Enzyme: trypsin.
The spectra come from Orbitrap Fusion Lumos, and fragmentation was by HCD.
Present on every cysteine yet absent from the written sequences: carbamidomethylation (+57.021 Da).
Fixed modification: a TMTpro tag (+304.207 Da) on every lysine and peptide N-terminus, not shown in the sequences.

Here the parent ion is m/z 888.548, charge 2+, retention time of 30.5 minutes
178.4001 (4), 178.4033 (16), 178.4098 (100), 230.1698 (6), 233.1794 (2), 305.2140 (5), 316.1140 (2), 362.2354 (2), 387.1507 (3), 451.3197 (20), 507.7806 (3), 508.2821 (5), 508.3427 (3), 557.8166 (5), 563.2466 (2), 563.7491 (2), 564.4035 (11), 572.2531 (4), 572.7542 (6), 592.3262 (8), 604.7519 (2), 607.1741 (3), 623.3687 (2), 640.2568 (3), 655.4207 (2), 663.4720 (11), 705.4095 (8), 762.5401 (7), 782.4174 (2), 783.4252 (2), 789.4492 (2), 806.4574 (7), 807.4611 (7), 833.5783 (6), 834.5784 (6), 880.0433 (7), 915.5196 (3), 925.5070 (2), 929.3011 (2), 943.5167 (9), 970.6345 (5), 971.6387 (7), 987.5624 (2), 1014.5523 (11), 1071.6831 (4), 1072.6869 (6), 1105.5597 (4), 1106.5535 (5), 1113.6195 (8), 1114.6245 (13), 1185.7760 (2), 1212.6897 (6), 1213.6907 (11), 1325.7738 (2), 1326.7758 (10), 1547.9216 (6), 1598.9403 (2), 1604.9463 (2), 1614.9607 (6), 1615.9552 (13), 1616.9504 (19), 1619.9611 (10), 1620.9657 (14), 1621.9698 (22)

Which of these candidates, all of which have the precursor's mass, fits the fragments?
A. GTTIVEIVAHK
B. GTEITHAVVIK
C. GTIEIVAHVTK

The answer is B.

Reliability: secure
Explained peaks: {"y1": 451.3197, "b7": 1014.5523, "y3": 663.4720, "y2": 564.4035, "b6": 943.5167, "b4": 705.4095, "b3": 592.3262, "b8": 1113.6195, "y4": 762.5401, "b5 M+1": 807.4611, "b5": 806.4574, "y5 M+1": 834.5784, "b9": 1212.6897, "y5": 833.5783, "whole tag": 305.2140, "y6": 970.6345, "y7": 1071.6831, "a6": 915.5196, "b7++": 507.7806, "b10": 1325.7738, "b6-H2O": 925.5070, "b1": 362.2354}